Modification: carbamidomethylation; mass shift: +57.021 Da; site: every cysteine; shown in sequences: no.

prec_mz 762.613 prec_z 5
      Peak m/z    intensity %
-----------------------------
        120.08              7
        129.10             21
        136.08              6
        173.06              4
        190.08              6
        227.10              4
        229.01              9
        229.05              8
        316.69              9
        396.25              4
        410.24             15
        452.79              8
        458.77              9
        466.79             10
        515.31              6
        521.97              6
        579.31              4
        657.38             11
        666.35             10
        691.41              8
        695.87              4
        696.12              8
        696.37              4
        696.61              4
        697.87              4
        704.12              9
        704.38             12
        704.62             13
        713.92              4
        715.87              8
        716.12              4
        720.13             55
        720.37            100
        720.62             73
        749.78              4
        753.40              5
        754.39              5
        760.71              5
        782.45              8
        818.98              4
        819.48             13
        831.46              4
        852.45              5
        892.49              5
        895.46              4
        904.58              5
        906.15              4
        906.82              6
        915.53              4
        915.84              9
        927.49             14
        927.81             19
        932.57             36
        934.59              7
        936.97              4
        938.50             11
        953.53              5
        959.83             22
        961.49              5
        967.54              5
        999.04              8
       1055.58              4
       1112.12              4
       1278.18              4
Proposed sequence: KLIQHAQIPPEDSEIITNM[Oxidation]AHLGVPIVTDSTLRR
How sure: 90%
Alternatives: none in contention
Mods: oxidation on M19
Formula: C166H278N48O52S
Calculated monoisotopic mass: 3808.0305 Da
Cleavages seen: 10 of 33
Fragment matches: 227.10 [internal-PE]; 316.69 [y5(2+)]; 410.24 [b7(2+)]; 466.79 [b8(2+)]; 515.31 [b9(2+)]; 521.97 [y14(3+)]; 657.38 [y12(2+)]; 666.35 [y18(3+)]; 713.92 [y13(2+)]; 720.37 [b13-H2O(2+)]; 782.45 [y14(2+)]; 819.48 [b7]; 915.53 [b8-NH3]; 927.49 [y25(3+)]; 932.57 [b8]; 959.83 [y26(3+)]; 999.04 [y18(2+)]; 1055.58 [y19(2+)]; 1112.12 [y20(2+)]

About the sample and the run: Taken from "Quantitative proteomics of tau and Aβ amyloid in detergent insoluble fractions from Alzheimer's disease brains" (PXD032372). Sample species: Homo sapiens. Experimental condition: material: frontal cortex; clinical group: Alzheimer's disease. Proteolysis: Lys-N. Fragmentation by HCD; spectra measured on Orbitrap Eclipse.